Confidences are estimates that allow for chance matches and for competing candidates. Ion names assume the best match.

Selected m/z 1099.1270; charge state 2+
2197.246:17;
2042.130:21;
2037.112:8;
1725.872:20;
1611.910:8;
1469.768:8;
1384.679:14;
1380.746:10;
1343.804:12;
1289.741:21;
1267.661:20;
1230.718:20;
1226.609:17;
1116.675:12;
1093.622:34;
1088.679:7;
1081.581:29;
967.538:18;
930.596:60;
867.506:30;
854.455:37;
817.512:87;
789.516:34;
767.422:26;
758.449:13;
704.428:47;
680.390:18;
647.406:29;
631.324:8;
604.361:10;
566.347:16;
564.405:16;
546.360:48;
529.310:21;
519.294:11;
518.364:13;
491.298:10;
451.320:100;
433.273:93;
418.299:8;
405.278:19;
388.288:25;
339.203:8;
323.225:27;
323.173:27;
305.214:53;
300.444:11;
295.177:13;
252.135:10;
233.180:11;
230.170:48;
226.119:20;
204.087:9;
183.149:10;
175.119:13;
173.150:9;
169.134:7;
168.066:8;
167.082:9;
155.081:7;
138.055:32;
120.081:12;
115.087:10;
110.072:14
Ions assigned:
451.320 → y1
566.347 → y2
680.390 → y3
767.422 → y4
854.455 → y5
967.538 → y6
1081.581 → y7
1267.661 → y8
1380.746 → y9
433.273 → b1
546.360 → b2
647.406 → b3
704.428 → b4
817.512 → b5
930.596 → b6
1116.675 → b7
1230.718 → b8
1343.804 → b9
405.278 → a1
518.364 → a2
789.516 → a5
1088.679 → a7
2197.246 → precursor
305.214 → tag ion
Ranking:
1) (tmtpro)-QITGLLWNLSSNDK(tmtpro) - secure, 99%
Elemental formula: C86[13C]14H163N21[15N]4O29
Mass error: -0.2 ppm
Matched intensity: 57%
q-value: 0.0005

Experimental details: The sample originates from Homo sapiens. The sample: material: left ventricular myocardium. Digestion of the proteins employed trypsin. What were the spectra measured on? Q Exactive HF-X. Fragment m/z values are singly charged equivalents where a charge could be assigned, and as recorded otherwise.